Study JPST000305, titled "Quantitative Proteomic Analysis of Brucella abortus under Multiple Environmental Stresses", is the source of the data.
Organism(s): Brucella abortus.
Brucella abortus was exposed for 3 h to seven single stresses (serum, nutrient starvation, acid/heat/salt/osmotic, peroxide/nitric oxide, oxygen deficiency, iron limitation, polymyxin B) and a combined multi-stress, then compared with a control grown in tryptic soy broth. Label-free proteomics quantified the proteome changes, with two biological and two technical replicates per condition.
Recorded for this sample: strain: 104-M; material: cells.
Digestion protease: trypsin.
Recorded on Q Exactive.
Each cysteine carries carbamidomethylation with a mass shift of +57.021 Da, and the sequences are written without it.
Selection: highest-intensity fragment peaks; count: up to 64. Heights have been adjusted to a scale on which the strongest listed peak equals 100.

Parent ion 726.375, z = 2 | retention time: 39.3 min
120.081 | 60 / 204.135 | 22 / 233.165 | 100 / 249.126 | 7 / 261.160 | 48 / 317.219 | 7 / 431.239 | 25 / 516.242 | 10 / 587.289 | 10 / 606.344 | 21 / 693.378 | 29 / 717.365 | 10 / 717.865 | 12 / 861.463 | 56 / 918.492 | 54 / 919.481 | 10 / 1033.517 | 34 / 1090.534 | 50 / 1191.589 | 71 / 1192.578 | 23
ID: IFTGN[+0.9840]GPASSTTLGK (0.99)
PTMs: deamidation on N5 | Chemical formula: C63H102N16O23 | Theoretical neutral mass: 1450.7304 Da | Share of listed intensity explained: 95% | Bonds covered: 9 of 14 | Protein's organism: Brucella abortus | Observed mass: 1450.735 Da | Order taken from the database: I1-F2, P7-A8, S10-T12, G14-K15
What each peak is: immonium F at 120.08, y2 at 204.14, a2 at 233.17, internal FT at 249.13, b2 at 261.16, y3 at 317.22, y9^2 at 431.24, b5-H2O at 516.24, y13-H2O^2 at 587.29, y6 at 606.34, y7 at 693.38, precursor-H2O^2 at 717.37, precursor-NH3^2 at 717.87, y9 at 861.46, y10 at 918.49, y11 at 1033.52, y12 at 1090.53, y13 at 1191.59